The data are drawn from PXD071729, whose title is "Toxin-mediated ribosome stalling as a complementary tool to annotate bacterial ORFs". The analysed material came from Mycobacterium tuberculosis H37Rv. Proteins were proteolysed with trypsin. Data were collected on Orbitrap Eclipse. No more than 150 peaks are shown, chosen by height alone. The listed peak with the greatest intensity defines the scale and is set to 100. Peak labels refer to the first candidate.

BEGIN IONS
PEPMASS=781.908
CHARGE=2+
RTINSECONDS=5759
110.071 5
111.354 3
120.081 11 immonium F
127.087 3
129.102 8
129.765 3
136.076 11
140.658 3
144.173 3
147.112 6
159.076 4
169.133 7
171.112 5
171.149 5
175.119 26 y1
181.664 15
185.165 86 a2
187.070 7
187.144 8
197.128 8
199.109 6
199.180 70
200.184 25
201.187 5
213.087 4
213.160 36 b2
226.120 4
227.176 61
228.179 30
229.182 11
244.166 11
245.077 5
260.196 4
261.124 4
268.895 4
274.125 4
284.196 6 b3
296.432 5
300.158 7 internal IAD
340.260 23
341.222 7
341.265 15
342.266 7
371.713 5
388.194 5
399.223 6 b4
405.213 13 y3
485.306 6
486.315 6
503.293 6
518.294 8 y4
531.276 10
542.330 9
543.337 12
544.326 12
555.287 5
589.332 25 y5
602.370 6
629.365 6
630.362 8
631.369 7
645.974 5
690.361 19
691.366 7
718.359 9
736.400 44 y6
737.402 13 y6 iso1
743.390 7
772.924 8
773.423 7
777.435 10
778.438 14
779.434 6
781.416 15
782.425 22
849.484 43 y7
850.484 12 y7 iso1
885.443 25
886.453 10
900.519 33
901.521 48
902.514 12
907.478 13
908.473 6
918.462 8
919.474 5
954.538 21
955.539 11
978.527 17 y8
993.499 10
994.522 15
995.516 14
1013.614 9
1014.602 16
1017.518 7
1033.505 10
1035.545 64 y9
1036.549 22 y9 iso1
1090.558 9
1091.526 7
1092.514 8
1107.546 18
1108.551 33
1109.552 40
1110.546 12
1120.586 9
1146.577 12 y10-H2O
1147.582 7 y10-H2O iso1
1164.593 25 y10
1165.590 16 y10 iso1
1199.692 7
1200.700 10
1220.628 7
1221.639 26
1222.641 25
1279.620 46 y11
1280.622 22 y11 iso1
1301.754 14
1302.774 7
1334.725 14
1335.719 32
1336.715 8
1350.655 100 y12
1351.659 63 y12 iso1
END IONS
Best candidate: VIADEGELFALTER
Estimated confidence: 99%
Alternative assignments: nothing close
Elemental formula: C69H111N17O24; Matched intensity: 38%; Backbone bonds with an ion: 11 of 13; From protein: DNA ligase A (ligA, P9WNV1); Precursor neutral mass: 1561.801 Da